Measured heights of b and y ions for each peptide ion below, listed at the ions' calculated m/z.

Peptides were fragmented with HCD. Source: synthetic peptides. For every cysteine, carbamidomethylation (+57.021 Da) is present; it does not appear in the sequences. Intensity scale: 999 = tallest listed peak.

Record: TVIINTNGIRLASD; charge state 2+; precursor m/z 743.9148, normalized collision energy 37
134.045 77 y1
201.123 999 b2
221.077 69 y2
314.207 258 b3
423.227 38 y8++
561.299 81 y5
598.362 32 b11++
731.405 154 y7
845.448 155 y8
946.495 239 y9
1060.538 527 y10
1173.622 301 y11
1286.706 149 y12

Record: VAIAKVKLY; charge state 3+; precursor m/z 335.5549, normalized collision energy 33
171.113 253 b2
182.081 950 y1
284.197 67 b3
295.165 340 y2
325.715 117 y5++
361.234 316 y6++
412.292 346 b8++
417.776 113 y7++
423.260 999 y3
453.295 133 y8++
483.329 443 b5
522.329 270 y4
650.424 400 y5
721.461 792 y6

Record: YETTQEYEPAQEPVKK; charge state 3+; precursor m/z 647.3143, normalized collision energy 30
147.113 115 y1
275.208 90 y2
293.113 566 b2
394.161 105 b3
448.764 593 y8++
471.329 258 y4
594.817 36 y10++
600.372 82 y5
623.267 87 b5
659.338 80 y11++
723.367 91 y12++
728.430 125 y6
752.310 178 b6
773.891 190 y13++
799.467 107 y7
824.415 501 y14++
888.936 117 y15++
896.520 999 y8
915.373 45 b7
1025.563 138 y9
1044.416 30 b8
1188.626 121 y10
1317.668 80 y11

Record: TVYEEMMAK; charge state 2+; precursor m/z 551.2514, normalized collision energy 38
147.113 981 y1
201.123 934 b2
218.150 719 y2
349.190 990 y3
480.231 585 y4
609.273 583 y5
738.316 596 y6
901.379 999 y7

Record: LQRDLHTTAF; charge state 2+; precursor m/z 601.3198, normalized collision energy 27
166.086 291 y1
237.123 134 y2
242.150 41 b2
338.171 68 y3
382.214 311 b6++
432.738 534 b7++
439.219 85 y4
483.262 747 b8++
513.278 272 b4
518.780 999 b9++
576.278 81 y5
626.362 183 b5
689.362 71 y6
763.421 540 b6
864.469 206 b7

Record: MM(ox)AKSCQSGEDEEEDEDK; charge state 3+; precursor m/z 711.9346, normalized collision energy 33
147.113 212 y1
262.140 237 y2
279.083 410 b2
350.120 160 b3
391.182 189 y3
427.172 180 b7++
470.688 171 b8++
506.209 409 y4
635.252 390 y5
725.278 196 b6
764.294 506 y6
892.842 226 y15++
893.337 661 y7
928.360 647 y16++
997.390 170 b9
1001.878 341 y17++
1008.364 854 y8
1137.407 362 y9
1194.428 999 y10
1281.460 479 y11

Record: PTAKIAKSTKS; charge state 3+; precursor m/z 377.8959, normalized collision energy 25
106.050 231 y1
199.108 102 b2
234.145 47 y2
256.166 46 b5++
311.182 69 y6++
335.193 42 y3
355.732 94 b7++
398.240 76 b4
422.225 217 y4
431.771 174 y8++
467.290 237 y9++
513.819 233 b10++
517.814 999 y10++
550.320 109 y5
621.357 213 y6
734.441 149 y7
862.536 54 y8

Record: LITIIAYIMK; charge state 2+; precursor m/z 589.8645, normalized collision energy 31
147.113 295 y1
227.175 671 b2
278.153 230 y2
328.223 287 b3
391.237 91 y3
554.301 120 y4
625.338 399 y5
738.422 509 y6
851.506 99 y7
952.554 999 y8

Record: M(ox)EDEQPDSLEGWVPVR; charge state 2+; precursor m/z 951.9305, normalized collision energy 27
175.119 67 y1
274.187 10 y2
277.085 210 b2
371.240 794 y3
392.112 218 b3
470.309 229 y4
521.155 252 b4
627.828 35 y11++
649.213 308 b5
656.388 38 y5
691.857 9 y12++
713.409 193 y6
746.266 10 b6
756.378 3 y13++
842.452 133 y7
861.293 16 b7
948.325 16 b8
955.536 58 y8
1042.568 105 y9
1061.409 22 b9
1157.595 44 y10
1190.452 29 b10
1247.473 4 b11
1254.648 999 y11
1382.706 96 y12
1433.553 25 b12
1511.749 38 y13
1532.621 41 b13
1626.776 42 y14